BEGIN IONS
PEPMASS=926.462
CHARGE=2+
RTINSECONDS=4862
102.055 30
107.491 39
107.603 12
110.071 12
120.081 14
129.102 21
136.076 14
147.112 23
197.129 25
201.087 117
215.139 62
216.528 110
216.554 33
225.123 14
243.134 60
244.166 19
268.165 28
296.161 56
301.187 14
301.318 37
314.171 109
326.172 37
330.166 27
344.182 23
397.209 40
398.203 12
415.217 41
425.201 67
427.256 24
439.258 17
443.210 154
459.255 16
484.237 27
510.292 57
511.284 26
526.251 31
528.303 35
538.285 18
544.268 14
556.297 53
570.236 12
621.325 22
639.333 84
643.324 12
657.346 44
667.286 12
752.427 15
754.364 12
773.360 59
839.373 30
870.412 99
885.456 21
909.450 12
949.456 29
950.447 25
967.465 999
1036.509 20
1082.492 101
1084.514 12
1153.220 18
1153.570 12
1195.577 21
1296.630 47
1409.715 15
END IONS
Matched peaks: 102.06 -> a1; 129.10 -> y1-H2O; 147.11 -> y1; 201.09 -> int(AE); 215.14 -> a2; 225.12 -> b2-H2O; 243.13 -> b2; 244.17 -> y2; 296.16 -> b3-H2O; 301.19 -> y3; 314.17 -> b3; 326.17 -> int(LDP); 330.17 -> int(TLD); 344.18 -> int(EIT); 415.22 -> a4; 425.20 -> b4-H2O; 427.26 -> int(LAEI); 443.21 -> b4; 459.26 -> y5; 484.24 -> y10++; 528.30 -> a5; 538.29 -> b5-H2O; 556.30 -> b5; 570.24 -> int(PPNCSA); 639.33 -> b6-H2O; 657.35 -> b6; 773.36 -> y8; 870.41 -> y9; 885.46 -> b8; 949.46 -> y10-H2O; 950.45 -> y10-NH3; 967.47 -> y10; 1082.49 -> y11; 1195.58 -> y12; 1296.63 -> y13; 1409.72 -> y14
Rank 1: ELAEITLDPPPNCSAGPK
Estimated probability: 0.99
Not ruled out: none found
Bonds covered: 13 of 17
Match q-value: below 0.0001
Precursor neutral mass: 1850.909 Da
Stretches of unproven order: E1-L2, P11-C13, S14-A15

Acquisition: The sample comes from Mus musculus. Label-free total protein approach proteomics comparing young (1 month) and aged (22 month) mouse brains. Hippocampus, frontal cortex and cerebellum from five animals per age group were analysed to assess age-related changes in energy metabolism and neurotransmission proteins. Experimental condition: strain: C57BL/10J; extract: SDS lysate, MED FASP LysC and trypsin digest. The peptides result from digestion with trypsin. Acquisition details: instrument Q Exactive HF, fragmentation HCD.